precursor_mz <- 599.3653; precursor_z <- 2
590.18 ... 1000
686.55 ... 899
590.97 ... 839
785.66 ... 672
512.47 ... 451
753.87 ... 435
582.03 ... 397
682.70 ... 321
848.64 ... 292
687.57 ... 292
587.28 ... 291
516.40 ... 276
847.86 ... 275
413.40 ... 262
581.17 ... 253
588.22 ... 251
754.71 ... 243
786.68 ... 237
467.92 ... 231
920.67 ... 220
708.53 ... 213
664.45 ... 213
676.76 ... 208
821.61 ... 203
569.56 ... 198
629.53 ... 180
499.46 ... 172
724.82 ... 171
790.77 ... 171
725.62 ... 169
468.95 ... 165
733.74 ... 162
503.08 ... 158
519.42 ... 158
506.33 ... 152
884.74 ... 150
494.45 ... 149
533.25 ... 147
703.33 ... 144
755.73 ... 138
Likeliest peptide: VTLVVGLPNASK 99%
PTMs: none | Formula: C54H96N14O16 | Mass error: +2.6 ppm | Bond coverage: 5 of 11 | Order taken from the database: V1-L3, P8-K12
Annotated peaks: 413.40 -> b4 | 494.45 -> b5-H2O | 499.46 -> y10++ or y5-NH3 | 512.47 -> b5 | 516.40 -> y5 | 569.56 -> b6 | 590.18 -> p-H2O++ | 629.53 -> y6 | 682.70 -> b7 | 686.55 -> y7 | 687.57 -> y7 iso1 | 785.66 -> y8 | 786.68 -> y8 iso1 | 884.74 -> y9

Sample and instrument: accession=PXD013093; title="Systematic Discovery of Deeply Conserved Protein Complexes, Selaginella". The sample was sourced from Selaginella moellendorffii. The peptides come from proteins digested with trypsin. Note that the instrument was Orbitrap Fusion Lumos. Fragment m/z values are accurate only to about 0.5.